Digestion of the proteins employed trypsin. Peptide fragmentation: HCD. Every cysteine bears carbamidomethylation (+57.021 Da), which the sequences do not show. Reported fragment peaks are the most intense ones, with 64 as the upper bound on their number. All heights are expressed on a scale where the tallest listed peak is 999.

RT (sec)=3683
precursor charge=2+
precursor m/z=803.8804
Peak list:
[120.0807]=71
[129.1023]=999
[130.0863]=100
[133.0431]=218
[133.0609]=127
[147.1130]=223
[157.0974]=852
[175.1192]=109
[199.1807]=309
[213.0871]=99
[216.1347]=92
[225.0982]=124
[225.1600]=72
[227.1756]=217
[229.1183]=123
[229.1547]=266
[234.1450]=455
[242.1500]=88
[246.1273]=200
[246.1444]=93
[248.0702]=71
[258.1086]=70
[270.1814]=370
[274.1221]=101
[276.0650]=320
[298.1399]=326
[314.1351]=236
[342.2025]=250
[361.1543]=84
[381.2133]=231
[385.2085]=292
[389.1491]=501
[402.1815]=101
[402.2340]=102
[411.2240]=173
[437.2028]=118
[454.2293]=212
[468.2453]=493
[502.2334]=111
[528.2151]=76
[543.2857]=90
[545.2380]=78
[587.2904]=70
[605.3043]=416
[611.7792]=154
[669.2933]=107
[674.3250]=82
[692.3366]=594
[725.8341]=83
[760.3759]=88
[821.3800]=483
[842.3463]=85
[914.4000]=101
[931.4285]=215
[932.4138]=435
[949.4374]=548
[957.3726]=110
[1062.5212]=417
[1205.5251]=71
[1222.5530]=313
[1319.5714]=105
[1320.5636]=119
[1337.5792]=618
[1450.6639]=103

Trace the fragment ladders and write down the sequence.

Neutral precursor mass: 1605.746 Da, from m/z 803.8804 at charge 2+.

The y series is read from the C-terminus and starts from water plus a proton (19.018):
y1 147.1130: +128.0952 = K
y2 234.1450: +87.0320 = S
y3 381.2133: +147.0683 = F
y4 468.2453: +87.0320 = S
y5 605.3043: +137.0590 = H
y6 692.3366: +87.0323 = S
y7 821.3800: +129.0434 = E
y8 949.4374: +128.0574 = Q
y9 1062.5212: +113.0838 = L/I
y10 1222.5530: +160.0318 = C(+57.02)
y11 1337.5792: +115.0262 = D
y12 1450.6639: +113.0847 = L/I
How far from the last y ion to MH+? 156.09 = possibly R, or G + V

b series, read from the N-terminus, starting from a proton (1.007):
b? 157.0974: +156.0901 = possibly R, or G + V
b? 270.1814: +113.0840 = L/I
b? 385.2085: +115.0271 = D
b? 545.2380: +160.0295 = C(+57.02)

Combined: [156.0901]LDCLQESHSFSK. These steps give only the mass of each gap. I and L are not distinguished.

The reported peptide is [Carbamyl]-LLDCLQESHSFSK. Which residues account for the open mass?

156.0901 = [Carbamyl]-L (calculated 156.090)
Total: 1605.746 Da calculated, 1605.746 Da from the precursor.

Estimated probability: 0.99
What each peak is: 120.08 -> imm. F; 129.10 -> a1; 130.09 -> y1-NH3; 133.04 -> imm. C(cam); 147.11 -> y1; 157.10 -> b1; 216.13 -> y2-H2O; 225.10 -> internal-SH; 229.12 -> internal-LD; 234.15 -> y2; 242.15 -> internal-LQ; 246.13 -> internal-CL-CO; 248.07 -> internal-DC-CO; 258.11 -> internal-QE; 270.18 -> b2; 274.12 -> internal-CL; 276.07 -> internal-DC; 381.21 -> y3; 385.21 -> b3; 389.15 -> internal-LDC; 402.18 -> internal-CLQ; 468.25 -> y4; 502.23 -> internal-LDCL; 545.24 -> b4; 587.29 -> y5-H2O; 605.30 -> y5; 611.78 -> y10²⁺; 669.29 -> y11²⁺; 674.33 -> y6-H2O; 692.34 -> y6; 725.83 -> y12²⁺; 821.38 -> y7; 931.43 -> y8-H2O; 932.41 -> y8-NH3; 949.44 -> y8; 1062.52 -> y9; 1205.53 -> y10-NH3; 1222.55 -> y10; 1319.57 -> y11-H2O; 1320.56 -> y11-NH3; 1337.58 -> y11; 1450.66 -> y12